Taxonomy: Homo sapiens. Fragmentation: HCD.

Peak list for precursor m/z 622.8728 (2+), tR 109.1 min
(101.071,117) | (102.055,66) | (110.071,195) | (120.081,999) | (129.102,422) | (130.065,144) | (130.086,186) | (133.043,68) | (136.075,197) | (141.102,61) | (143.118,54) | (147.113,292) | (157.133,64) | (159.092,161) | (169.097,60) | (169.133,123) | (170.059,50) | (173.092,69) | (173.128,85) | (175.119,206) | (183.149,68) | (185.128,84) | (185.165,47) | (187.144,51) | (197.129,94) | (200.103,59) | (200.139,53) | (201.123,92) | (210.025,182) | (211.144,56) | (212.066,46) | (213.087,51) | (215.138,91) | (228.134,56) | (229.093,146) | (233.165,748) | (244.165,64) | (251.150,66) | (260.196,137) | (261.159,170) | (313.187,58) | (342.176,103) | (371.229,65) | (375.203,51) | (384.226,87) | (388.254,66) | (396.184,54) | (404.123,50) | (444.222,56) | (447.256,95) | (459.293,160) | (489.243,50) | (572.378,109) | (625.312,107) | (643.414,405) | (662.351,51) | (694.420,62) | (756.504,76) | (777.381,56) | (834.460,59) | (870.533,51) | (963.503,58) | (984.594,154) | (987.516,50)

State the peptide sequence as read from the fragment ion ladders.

Neutral mass 1243.731 Da (precursor m/z 622.8728, 2+).

The y ladder begins at 19.018 (water plus a proton) and is read from the C-terminus:
y1 147.113: +128.095 = K
y2 260.196: +113.083 = L/I
y3 388.254: +128.058 = Q
y4 459.293: +71.039 = A
y5 572.378: +113.085 = L/I
y6 643.414: +71.036 = A
y7 756.504: +113.090 = L/I
y8 870.533: +114.029 = N
y9 984.594: +114.061 = N
Delta mass, final y ion to intact peptide (MH+): 260.14 = possibly F + L/I (order not shown)

b ions: N-terminus first, starting mass one proton (1.007):
b2 261.159: +260.152 = possibly F + L/I (order not shown)
b3 375.203: +114.044 = N
b4 489.243: +114.040 = N

Partial sequence: <260.152>NNLALAQLK. Mass does not tell L from I, so L stands for either.

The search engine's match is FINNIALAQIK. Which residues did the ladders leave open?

260.152 Da is FI, whose residues add up to 260.152.
The whole peptide comes to 1243.729 Da, against 1243.731 measured.

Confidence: 0.99
Fragment assignments: y_1 = 147.113 | y_2 = 260.196 | y_3 = 388.254 | y_4 = 459.293 | y_5 = 572.378 | y_6 = 643.414 | y_7 = 756.504 | y_8 = 870.533 | y_9 = 984.594 | b_2 = 261.159 | b_3 = 375.203 | b_4 = 489.243 | y_1-H2O = 129.102 | y_1-NH3 = 130.086 | y_3-NH3 = 371.229 | a_2 = 233.165 | internal-IA-CO = 157.133 | internal-IA = 185.128 | internal-AQ = 200.103 | internal-IN-CO = 200.139 | internal-IN = 228.134 | internal-NN = 229.093 | internal-LAQ = 313.187 | internal-INN = 342.176 | internal-ALAQ = 384.226 | immonium Q = 101.071 | immonium F = 120.081